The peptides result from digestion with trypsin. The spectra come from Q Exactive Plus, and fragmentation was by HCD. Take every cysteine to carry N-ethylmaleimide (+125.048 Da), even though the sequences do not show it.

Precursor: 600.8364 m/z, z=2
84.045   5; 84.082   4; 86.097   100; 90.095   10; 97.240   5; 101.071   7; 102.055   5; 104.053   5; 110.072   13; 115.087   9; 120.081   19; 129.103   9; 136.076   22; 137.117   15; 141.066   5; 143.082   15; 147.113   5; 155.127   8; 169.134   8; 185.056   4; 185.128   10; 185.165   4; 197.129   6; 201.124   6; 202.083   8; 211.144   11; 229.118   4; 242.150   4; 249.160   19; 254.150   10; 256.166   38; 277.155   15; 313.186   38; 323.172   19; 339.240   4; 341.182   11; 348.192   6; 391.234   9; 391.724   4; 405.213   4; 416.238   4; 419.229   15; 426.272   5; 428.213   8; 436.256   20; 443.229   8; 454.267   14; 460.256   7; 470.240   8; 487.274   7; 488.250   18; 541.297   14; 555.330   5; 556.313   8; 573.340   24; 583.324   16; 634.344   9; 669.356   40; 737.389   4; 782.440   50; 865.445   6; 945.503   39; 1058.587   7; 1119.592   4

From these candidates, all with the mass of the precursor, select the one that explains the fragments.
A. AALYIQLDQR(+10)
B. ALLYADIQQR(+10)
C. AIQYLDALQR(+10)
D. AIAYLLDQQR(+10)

Candidate A, AALYIQLDQR(+10).

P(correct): 0.99
Annotated peaks: 84.05: imm(Q-NH3), 86.10: imm(L/I), 101.07: imm(Q), 115.09: a_2, 136.08: imm(Y), 143.08: b_2, 185.13: y_1, 201.12: int LD-CO, 229.12: int LD, 242.15: int IQ, 249.16: int LY-CO, 256.17: b_3, 277.16: int LY, 313.19: y_2, 348.19: int ALY, 391.23: a_4, 391.72: y_6++, 405.21: int YIQ, 419.23: b_4, 428.21: y_3, 541.30: y_4, 556.31: y_9-H2O++, 669.36: y_5, 782.44: y_6, 945.50: y_7, 1058.59: y_8